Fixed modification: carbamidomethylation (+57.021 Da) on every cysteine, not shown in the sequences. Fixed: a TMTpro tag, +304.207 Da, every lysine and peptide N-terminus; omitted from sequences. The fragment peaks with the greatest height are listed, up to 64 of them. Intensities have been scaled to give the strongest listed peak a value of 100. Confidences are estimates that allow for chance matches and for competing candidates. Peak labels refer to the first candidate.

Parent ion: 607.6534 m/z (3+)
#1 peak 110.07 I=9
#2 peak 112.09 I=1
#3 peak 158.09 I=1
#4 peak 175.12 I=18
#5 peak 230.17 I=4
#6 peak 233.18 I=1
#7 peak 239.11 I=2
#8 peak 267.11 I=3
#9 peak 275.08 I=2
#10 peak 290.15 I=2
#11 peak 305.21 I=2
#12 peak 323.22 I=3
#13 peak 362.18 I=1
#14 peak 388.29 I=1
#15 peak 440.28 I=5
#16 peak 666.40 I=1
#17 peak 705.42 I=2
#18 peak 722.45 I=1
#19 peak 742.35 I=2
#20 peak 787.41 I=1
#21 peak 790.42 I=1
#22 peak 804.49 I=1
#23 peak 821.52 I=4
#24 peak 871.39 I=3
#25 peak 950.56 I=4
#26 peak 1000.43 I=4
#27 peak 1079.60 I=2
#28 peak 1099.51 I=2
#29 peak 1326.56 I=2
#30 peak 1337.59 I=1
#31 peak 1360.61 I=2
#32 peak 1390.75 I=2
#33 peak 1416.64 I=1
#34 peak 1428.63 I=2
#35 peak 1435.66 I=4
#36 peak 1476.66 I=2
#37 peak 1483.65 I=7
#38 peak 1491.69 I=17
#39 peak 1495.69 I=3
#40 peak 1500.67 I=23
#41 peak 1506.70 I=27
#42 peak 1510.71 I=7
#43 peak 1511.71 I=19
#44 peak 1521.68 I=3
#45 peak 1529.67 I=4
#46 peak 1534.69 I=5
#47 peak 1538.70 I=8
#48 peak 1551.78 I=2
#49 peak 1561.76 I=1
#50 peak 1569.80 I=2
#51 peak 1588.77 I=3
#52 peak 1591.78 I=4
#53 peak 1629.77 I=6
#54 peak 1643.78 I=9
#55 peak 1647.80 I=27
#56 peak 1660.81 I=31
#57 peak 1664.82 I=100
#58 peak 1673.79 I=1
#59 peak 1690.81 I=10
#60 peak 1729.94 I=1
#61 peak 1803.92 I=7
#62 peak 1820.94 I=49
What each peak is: {"y1": 175.12, "y2": 290.15, "y3": 722.45, "y4": 821.52, "y5": 950.56, "y6": 1079.60, "b3": 742.35, "b4": 871.39, "b5": 1000.43, "b6": 1099.51, "y1-NH3": 158.09, "y3-NH3": 705.42, "y4-NH3": 804.49, "precursor": 1820.94, "immonium R-NH3": 112.09, "tag ion": 305.21}
Interpretation: NCYEEVKDR
ID confidence: highly likely
Error: -0.0 ppm
Intensity explained: 21%
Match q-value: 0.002
Protein's organism: Rattus norvegicus
Observed mass: 1819.938 Da
Termini: one end was not made by the enzyme
Order not shown by the fragments: N1-Y3

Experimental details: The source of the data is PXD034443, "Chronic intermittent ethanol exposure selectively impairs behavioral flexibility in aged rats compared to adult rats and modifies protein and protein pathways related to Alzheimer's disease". This one is from Rattus norvegicus. The peptides result from digestion with trypsin. Mass spectrometer: Q Exactive HF.